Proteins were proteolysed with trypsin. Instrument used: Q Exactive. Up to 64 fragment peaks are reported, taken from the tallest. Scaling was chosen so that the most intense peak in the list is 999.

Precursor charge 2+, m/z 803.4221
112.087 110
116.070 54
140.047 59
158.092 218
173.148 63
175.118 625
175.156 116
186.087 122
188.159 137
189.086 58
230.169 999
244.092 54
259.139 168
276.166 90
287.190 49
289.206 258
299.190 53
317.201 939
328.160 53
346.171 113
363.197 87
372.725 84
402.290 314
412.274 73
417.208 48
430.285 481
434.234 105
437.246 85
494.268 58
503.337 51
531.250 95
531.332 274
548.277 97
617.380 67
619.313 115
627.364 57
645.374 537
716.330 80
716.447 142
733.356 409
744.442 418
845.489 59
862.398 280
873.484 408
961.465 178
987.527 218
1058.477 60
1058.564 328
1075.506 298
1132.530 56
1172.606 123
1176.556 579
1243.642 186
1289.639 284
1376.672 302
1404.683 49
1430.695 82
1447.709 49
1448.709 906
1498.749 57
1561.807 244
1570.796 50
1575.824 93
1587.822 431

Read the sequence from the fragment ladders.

The precursor ion (m/z 803.4221, charge 2+) has a neutral mass of 1604.830 Da.

y series | from C-terminus | start H2O + H+ (19.018):
y1 175.118: +156.100 = R
y2 276.166: +101.048 = T
y3 363.197: +87.031 = S
y4 434.234: +71.037 = A
y5 548.277: +114.043 = N
y6 619.313: +71.036 = A
y7 733.356: +114.043 = N
y8 862.398: +129.042 = E
y9 961.465: +99.067 = V
y10 1075.506: +114.041 = N
y11 1176.556: +101.050 = T
y12 1289.639: +113.083 = L/I
From the end of the y ladder to the whole peptide (MH+): 316.20 = S with the terminal +229.16

b series, read from the N-terminus, starting from a proton (1.007):
b1 317.201: +316.194 = S with the terminal +229.16
b2 430.285: +113.084 = L/I
b3 531.332: +101.047 = T
b4 645.374: +114.042 = N
b5 744.442: +99.068 = V
b6 873.484: +129.042 = E
b7 987.527: +114.043 = N
b8 1058.564: +71.037 = A
b9 1172.606: +114.042 = N
b10 1243.642: +71.036 = A
The whole peptide (MH+ - H2O) lies 344.18 above the last b ion, matching a gap, not read here

For the matched peptide, (+229.16)-SITNVENANASTR, the calculated mass is 1604.832 Da. Caveat: nothing in these steps tells L from I.

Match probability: 99%
Annotation: 230.169 = tag ion, 317.201 = b1, 175.118 = y1, 1176.556 = y11, 645.374 = b4, 430.285 = b2, 744.442 = b5, 733.356 = y7, 873.484 = b6, 1058.564 = b8, 402.290 = a2, 1075.506 = y10, 1289.639 = y12, 862.398 = y8, 531.332 = b3, 289.206 = a1, 158.092 = y1-NH3, 987.527 = b7, 1243.642 = b10, 961.465 = y9, 259.139 = y2-NH3, 716.447 = a5, 1172.606 = b9, 186.087 = int(NA), 619.313 = y6, 346.171 = y3-NH3, 112.087 = imm. R-NH3, 434.234 = y4, 548.277 = y5, 531.250 = y5-NH3, 276.166 = y2, 363.197 = y3, 716.330 = y7-NH3, 412.274 = b2-H2O, 617.380 = a4, 1058.477 = y10-NH3, 845.489 = a6, 189.086 = int(ST), 627.364 = b4-H2O, 244.092 = int(EN), 503.337 = a3, 417.208 = y4-NH3